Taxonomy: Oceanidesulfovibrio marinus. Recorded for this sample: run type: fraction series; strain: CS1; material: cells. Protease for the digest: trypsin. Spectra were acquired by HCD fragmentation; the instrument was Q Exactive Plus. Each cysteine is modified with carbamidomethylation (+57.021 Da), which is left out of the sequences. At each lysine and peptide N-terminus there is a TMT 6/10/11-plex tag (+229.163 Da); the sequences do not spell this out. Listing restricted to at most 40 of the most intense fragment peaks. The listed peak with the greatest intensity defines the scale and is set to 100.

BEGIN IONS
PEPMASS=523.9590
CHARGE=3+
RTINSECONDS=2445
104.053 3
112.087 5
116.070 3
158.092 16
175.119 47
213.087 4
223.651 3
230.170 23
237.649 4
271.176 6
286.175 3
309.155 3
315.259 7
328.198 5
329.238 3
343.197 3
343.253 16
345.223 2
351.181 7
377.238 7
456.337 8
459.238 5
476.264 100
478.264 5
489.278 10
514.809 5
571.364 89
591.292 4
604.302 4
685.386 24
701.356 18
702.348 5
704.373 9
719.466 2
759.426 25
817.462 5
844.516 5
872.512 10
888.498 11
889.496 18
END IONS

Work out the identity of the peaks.
y1 +R (175.119), y4 +ISN (489.278), y5 +D (604.302), y6 +P (701.356), y6++ (351.181), b1 +F (377.238), b4 +PPN (685.386), y1-NH3 (158.092), internal PPN (309.155), Imm-R-NH3 (112.087), whole tag (230.170)

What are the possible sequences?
{"FPPNLAPDISNR": "secure"}
Likely also present: LIDMGLR [z=2] - y3 (345.223), b2 (456.337), y4 (476.264), b3 (571.364), y5 (591.292), y6 (704.373), b5 (759.426), b6 (872.512)